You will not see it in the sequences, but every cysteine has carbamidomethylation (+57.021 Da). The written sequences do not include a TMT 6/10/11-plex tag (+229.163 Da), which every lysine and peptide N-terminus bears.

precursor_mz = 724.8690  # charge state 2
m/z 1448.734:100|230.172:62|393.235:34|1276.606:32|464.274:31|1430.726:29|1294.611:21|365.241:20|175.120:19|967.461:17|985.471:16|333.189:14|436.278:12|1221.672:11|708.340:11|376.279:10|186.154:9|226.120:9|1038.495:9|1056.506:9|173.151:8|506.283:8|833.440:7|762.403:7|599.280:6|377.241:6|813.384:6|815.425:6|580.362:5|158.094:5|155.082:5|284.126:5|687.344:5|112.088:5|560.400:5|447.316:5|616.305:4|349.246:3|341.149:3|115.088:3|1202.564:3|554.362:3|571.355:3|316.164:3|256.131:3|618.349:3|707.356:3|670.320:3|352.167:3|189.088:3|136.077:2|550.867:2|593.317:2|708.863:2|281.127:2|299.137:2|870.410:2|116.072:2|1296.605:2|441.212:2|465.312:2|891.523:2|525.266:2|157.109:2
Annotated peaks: immonium R-NH3 (112.09), immonium Y (136.08), y1-H2O (157.11), y1-NH3 (158.09), y1 (175.12), internal APG (226.12), tag ion (230.17), internal PGE (284.13), internal P(+15.99)GQ (299.14), y3-NH3 (316.16), y3 (333.19), internal PGEG (341.15), a1 (365.24), b1 (393.24), a2 (436.28), b2 (464.27), y6-NH3 (599.28), y6 (616.31), y7-NH3 (670.32), y7 (687.34), b5 (762.40), b6-H2O (815.43), b6 (833.44), y10-H2O (967.46), y10 (985.47), y11-H2O (1038.50), y11 (1056.51), parent (1448.73)
Proposed sequence: YAP(+15.99)GQAPGEGTR
Confidence in the match: 0.35
Other candidates: n/a
Measured neutral mass: 1447.723 Da

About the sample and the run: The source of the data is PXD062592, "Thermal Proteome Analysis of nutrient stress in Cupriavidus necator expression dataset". Taxon: Cupriavidus necator H16. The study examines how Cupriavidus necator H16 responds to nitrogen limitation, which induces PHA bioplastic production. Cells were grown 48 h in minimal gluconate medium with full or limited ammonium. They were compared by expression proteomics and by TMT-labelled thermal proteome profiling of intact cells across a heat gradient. Sample details: strain: H16; material: cells. Proteins were digested with trypsin. The measurements were made on Q Exactive. Processing: isotope clusters collapsed and converted to charge 1; other peaks left as measured.